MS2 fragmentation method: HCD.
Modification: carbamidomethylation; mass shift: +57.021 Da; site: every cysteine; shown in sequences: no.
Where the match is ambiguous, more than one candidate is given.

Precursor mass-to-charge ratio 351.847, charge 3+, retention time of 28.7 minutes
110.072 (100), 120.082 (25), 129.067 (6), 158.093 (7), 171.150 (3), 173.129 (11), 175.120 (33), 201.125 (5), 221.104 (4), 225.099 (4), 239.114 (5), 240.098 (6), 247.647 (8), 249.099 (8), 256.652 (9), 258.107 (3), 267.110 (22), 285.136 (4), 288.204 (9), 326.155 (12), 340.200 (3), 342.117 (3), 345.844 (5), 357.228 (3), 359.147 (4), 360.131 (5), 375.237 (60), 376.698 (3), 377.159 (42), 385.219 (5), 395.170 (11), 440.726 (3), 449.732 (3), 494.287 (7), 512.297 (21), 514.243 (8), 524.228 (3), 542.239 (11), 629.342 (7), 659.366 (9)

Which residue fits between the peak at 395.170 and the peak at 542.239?
Peak-to-peak difference 147.069; matches phenylalanine (F), residue mass 147.068.

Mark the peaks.
y1 +R at 175.120 | y2 +L at 288.204 | y3 +S at 375.237 | y4 +H at 512.297 | y4++ at 256.652 | y5 +F at 659.366 | b2 +HE at 267.110 | b3 +Q at 395.170 | b4 +F at 542.239 | y1-NH3 at 158.093 | y3-H2O at 357.228 | y4-H2O at 494.287 | y4-H2O++ at 247.647 | y7-H2O++ at 449.732 | b2-H2O at 249.099 | b3-H2O at 377.159 | b4-H2O at 524.228 | a2 at 239.114 | a4 at 514.243 | precursor-H2O+++ at 345.844 | int(SL-CO) at 173.129 | int(SL) at 201.125 | int(HS) at 225.099 | int(FH) at 285.136 | immonium H at 110.072 | immonium F at 120.082

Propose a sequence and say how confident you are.
HEQFHSLR (confidence 99%)

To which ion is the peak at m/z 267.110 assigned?
It is b2 at m/z 267.110: the first 2 residues (HE), charge 1+.

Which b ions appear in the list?
b2, b3 and b4.

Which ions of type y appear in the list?
y1, y2, y3, y4 and y5.

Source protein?
Huntingtin-interacting protein 1-related protein (HIP1R, O75146), residues 254 to 261.